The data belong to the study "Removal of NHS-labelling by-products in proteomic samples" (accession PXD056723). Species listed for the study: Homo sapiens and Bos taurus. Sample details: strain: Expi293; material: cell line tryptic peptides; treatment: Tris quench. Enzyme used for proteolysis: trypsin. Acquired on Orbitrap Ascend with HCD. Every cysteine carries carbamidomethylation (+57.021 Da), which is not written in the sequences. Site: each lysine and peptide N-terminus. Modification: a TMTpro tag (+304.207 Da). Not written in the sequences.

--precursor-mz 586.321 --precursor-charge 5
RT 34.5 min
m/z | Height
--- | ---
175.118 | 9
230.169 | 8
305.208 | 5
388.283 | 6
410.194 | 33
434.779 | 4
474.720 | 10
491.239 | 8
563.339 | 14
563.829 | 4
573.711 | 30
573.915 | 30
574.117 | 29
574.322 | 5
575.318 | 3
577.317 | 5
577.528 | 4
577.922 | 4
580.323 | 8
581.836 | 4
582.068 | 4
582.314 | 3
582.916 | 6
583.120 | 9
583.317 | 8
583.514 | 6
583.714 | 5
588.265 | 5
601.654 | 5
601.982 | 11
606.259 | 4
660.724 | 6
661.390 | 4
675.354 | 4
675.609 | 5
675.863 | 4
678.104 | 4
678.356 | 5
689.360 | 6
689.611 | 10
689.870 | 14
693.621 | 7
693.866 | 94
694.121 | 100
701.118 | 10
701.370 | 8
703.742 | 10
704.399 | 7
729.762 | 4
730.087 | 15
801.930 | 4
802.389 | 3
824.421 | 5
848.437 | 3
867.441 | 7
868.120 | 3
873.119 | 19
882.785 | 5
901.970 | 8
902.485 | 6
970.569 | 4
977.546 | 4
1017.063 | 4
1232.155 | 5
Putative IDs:
  MKQEPVKPEEGRDMANR: confident
Mods: only the fixed ones | Monoisotopic mass: 2926.5939 Da | Matched intensity: 22% | Backbone bonds with an ion: 8 of 16 | Species: Homo sapiens | Residues the ladder does not order: M1-K2, Q3-E4, P5-V6, K7-E9, G11-R12, M14-N16
Annotation:
- y_7^2+, 410.194
- b_4^2+, 563.339
- y_8^2+, 474.720
- b_10^3+, 703.742
- parent-NH3^5+ 13C, 583.120
- y_1, 175.118
- y_4, 491.239
- parent-NH3^5+ 13C2, 583.317
- y_13^2+, 901.970
- parent-NH3^5+, 582.916
- b_9^3+, 660.724
- parent-NH3^5+ 13C3, 583.514
- y_13^3+, 601.654
- y_5-H2O, 588.265
- b_6^2+, 661.390
- y_5, 606.259
- b_2^2+, 434.779